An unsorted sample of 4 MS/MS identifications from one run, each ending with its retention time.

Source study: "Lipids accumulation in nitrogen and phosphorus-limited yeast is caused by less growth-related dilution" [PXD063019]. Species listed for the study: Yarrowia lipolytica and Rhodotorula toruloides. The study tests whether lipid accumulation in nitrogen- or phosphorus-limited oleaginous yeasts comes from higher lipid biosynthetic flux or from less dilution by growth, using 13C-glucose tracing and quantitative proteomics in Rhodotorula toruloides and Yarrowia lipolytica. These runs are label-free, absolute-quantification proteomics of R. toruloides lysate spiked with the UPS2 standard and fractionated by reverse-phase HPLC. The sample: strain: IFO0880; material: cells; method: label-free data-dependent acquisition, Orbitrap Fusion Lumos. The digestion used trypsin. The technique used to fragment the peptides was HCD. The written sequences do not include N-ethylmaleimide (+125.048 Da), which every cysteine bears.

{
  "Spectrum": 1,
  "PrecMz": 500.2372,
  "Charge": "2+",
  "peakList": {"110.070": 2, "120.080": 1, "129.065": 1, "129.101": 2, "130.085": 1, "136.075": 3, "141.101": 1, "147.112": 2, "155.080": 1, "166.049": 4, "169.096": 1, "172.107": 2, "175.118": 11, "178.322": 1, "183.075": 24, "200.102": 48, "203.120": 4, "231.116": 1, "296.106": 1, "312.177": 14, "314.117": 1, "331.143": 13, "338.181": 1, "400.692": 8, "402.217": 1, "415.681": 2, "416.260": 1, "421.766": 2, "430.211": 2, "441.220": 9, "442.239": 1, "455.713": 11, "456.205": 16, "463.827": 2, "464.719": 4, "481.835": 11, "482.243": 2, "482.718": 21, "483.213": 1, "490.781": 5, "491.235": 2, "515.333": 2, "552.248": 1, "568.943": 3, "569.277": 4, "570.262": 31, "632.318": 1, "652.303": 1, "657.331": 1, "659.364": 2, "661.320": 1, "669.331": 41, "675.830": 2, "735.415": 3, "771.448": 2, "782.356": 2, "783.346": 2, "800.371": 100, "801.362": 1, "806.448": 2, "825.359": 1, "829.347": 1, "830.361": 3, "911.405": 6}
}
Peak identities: 110.070 imm H, 172.107 a2, 175.118 y1, 183.075 b2-17, 200.102 b2, 203.120 internal MV-28, 231.116 internal MV, 312.177 y2, 314.117 b3-17, 331.143 b3, 400.692 y6^2+, 402.217 a4, 430.211 b4, 441.220 y3, 455.713 y7-18^2+, 456.205 y7-17^2+, 464.719 y7^2+, 491.235 precursor-18^2+, 552.248 y4-18, 570.262 y4, 652.303 y5-17, 669.331 y5, 782.356 y6-18, 783.346 y6-17, 800.371 y6, 825.359 b7, 911.405 y7-17
Best match: AQMVEEHR
Assignment confidence: near certain
Recorded at 26.8 min

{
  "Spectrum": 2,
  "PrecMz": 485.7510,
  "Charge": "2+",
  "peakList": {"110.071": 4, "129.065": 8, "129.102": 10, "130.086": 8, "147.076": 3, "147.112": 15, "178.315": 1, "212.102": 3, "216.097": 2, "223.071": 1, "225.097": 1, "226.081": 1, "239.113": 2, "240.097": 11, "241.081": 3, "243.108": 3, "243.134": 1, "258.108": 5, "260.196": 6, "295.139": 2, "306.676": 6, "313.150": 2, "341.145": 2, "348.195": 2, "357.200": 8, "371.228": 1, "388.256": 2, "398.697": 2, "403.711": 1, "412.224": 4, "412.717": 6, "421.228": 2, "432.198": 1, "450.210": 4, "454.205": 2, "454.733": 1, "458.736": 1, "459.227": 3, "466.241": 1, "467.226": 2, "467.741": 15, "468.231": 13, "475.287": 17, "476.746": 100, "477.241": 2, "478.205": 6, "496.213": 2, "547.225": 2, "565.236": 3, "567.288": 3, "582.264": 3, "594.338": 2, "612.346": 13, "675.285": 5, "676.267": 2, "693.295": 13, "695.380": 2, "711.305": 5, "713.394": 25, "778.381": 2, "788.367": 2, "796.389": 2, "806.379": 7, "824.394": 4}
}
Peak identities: 110.071 imm H, 129.102 y1-18, 130.086 y1-17, 147.112 y1, 216.097 internal SQ, 225.097 internal HS, 239.113 internal TH, 240.097 b2-18, 241.081 b2-17, 258.108 b2, 260.196 y2, 306.676 y5^2+, 341.145 b3-18, 348.195 y6-18^2+, 357.200 y6^2+, 371.228 y3-17, 388.256 y3, 412.224 y7-18^2+, 412.717 y7-17^2+, 421.228 y7^2+, 454.205 internal QTHS, 466.241 internal HSQI, 475.287 y4, 476.746 precursor-18^2+, 477.241 precursor-17^2+, 478.205 b4-18, 496.213 b4, 565.236 b5-18, 594.338 y5-18, 612.346 y5, 693.295 b6-18, 695.380 y6-18, 711.305 b6, 713.394 y6, 796.389 a7, 806.379 b7-18, 824.394 b7
Best match: EQTHSQIK
Assignment confidence: near certain
Recorded at 20.3 min

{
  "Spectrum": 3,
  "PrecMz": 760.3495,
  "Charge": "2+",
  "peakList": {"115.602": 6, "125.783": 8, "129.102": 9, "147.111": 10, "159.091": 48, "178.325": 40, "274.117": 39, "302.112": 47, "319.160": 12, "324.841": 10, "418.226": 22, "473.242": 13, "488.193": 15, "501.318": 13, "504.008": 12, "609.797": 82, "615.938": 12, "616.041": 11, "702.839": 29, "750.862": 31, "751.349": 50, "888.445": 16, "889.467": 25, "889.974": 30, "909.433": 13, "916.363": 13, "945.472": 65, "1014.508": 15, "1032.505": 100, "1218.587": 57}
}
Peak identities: 129.102 y1-18, 147.111 y1, 159.091 imm W, 274.117 a2, 302.112 b2, 473.242 y10^2+, 488.193 b3, 501.318 y4, 609.797 y12^2+, 702.839 y13^2+, 751.349 precursor-18^2+, 888.445 y9, 945.472 y10, 1014.508 y11-18, 1032.505 y11, 1218.587 y12
Best match: DWWSGEGGGSPTRK
Assignment confidence: near certain
Recorded at 55.1 min

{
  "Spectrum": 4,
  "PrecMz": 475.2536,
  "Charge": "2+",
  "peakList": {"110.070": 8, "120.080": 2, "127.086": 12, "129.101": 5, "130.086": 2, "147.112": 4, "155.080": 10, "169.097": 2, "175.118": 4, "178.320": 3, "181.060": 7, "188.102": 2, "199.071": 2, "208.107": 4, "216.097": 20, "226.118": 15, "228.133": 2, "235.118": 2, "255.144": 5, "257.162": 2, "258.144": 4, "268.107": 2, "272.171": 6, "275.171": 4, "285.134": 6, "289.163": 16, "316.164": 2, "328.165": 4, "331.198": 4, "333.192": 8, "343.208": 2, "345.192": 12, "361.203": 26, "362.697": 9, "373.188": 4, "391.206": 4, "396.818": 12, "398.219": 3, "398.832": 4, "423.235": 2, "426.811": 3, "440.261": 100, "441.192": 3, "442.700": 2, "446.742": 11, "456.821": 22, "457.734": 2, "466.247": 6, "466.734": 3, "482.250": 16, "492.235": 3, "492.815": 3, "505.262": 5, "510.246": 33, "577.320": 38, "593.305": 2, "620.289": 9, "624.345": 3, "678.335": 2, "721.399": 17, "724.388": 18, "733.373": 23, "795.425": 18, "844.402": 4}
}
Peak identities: 110.070 imm H, 120.080 imm F, 127.086 a2, 155.080 b2, 169.097 internal PA, 175.118 y1, 208.107 b3-18, 226.118 b3, 235.118 internal HP, 255.144 y2-17, 272.171 y2, 285.134 internal FH, 289.163 y5^2+, 316.164 internal PAF, 343.208 y3, 345.192 a4, 362.697 y6^2+, 373.188 b4, 398.219 y7^2+, 423.235 y4-17, 440.261 y4, 446.742 y8^2+, 466.247 precursor-18^2+, 482.250 a5, 492.235 b5-18, 510.246 b5, 577.320 y5, 678.335 b7, 724.388 y6, 795.425 y7
Best match: GPAFHPAPR
Assignment confidence: near certain
Recorded at 24.2 min